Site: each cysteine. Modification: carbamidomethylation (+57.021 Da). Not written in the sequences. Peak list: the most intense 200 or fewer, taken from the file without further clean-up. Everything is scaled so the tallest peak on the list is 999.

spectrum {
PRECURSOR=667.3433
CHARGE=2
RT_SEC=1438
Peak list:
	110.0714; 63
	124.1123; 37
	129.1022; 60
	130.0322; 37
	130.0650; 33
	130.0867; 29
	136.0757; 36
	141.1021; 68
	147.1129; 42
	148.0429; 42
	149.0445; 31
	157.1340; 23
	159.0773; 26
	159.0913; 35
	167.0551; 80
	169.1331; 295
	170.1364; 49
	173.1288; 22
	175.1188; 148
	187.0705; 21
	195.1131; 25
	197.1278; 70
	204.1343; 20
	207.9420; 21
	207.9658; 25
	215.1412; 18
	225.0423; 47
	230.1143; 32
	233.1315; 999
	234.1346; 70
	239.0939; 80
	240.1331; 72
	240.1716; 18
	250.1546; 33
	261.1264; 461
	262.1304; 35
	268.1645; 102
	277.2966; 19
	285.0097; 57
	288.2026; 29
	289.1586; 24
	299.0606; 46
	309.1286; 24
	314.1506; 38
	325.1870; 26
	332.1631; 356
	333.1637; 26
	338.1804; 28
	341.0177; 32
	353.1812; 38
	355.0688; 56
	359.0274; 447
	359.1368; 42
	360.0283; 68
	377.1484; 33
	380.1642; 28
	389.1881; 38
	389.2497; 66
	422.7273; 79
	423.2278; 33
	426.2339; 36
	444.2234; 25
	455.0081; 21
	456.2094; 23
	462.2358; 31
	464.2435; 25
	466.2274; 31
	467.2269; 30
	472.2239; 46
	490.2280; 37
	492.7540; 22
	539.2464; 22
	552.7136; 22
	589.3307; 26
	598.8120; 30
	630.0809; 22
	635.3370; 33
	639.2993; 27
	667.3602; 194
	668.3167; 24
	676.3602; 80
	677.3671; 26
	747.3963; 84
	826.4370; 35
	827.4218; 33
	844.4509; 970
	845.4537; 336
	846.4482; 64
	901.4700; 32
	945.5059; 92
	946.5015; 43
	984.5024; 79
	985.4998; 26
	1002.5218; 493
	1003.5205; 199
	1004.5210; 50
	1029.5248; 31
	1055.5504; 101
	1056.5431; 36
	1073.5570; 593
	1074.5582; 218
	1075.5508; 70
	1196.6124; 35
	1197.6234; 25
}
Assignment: M(+15.99)IAGTPASAETLR
Probability: 0.99
Modifications: oxidation on M1
Calculated mass: 1332.6708 Da
Mass error: +1.0 ppm
Explained intensity: 67%
Bonds covered: 10 of 12
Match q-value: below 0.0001
Observed mass: 1332.672 Da
Marked peaks:
y_1: 175.1188
y_2: 288.2026
y_3: 389.2497
y_5: 589.3307
y_6: 676.3602
y_7: 747.3963
y_8: 844.4509
y_8 2+: 422.7273
y_9: 945.5059
y_10: 1002.5218
y_11: 1073.5570
b_2: 261.1264
b_3: 332.1631
b_4: 389.1881
b_5: 490.2280
y_8-H2O: 826.4370
y_8-NH3: 827.4218
y_9-H2O 2+: 464.2435
y_10-H2O: 984.5024
y_10-H2O 2+: 492.7540
y_11-H2O: 1055.5504
b_2-CH4SO: 197.1278
b_3-CH4SO: 268.1645
b_3-H2O: 314.1506
b_4-CH4SO: 325.1870
b_5-CH4SO: 426.2339
b_5-H2O: 472.2239
a_2: 233.1315
a_5: 462.2358
internal GT: 159.0773
internal AGT: 230.1143
internal PASAE: 456.2094
a_2 isotope: 234.1346
b_2 isotope: 262.1304
b_3 isotope: 333.1637
y_8 2+ isotope: 423.2278
y_6 isotope: 677.3671
y_8 isotope: 845.4537
y_9 isotope: 946.5015
y_10-H2O isotope: 985.4998
y_10 isotope: 1003.5205
y_10 2nd isotope: 1004.5210
y_11 isotope: 1074.5582

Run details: Digestion was done with trypsin. The peptide ions were fragmented by HCD; the mass spectrometer was Q Exactive.